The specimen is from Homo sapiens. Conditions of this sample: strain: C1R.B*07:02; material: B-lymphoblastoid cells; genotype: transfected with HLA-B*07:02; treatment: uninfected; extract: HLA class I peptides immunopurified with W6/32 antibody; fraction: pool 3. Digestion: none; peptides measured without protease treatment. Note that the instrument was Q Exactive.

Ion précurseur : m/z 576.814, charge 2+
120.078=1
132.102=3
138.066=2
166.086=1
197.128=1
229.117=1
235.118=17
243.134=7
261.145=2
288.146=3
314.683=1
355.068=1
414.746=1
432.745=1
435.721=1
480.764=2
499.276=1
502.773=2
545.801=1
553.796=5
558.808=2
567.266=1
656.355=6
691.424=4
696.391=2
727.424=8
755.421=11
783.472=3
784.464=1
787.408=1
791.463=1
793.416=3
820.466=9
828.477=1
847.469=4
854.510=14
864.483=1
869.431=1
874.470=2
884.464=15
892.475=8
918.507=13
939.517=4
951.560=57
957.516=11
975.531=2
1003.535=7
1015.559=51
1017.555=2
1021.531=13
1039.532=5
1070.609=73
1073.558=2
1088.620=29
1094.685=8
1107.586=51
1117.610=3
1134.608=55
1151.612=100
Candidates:
#1 HPAARM[Oxidation]LVEL: 0.99
Chemical formula: C50H85N15O14S | Share of listed intensity explained: 32% | Bonds covered: 6 of 9 | Source protein: T-complex protein 1 subunit delta (CCT4, P50991) | Stretches of unproven order: A4-L7
What each peak is: y1 132.102, y2 261.145, y7 847.469, y8 918.507, y9 1015.559, b2 235.118, b7 793.416, b8 892.475, b9 1021.531, y2-H2O 243.134, y7-CH4SO 783.472, y8-CH4SO 854.510, y9-CH4SO 951.560, y9-H2O(2+) 499.276, b3-H2O 288.146, b8-H2O 874.470, a8 864.483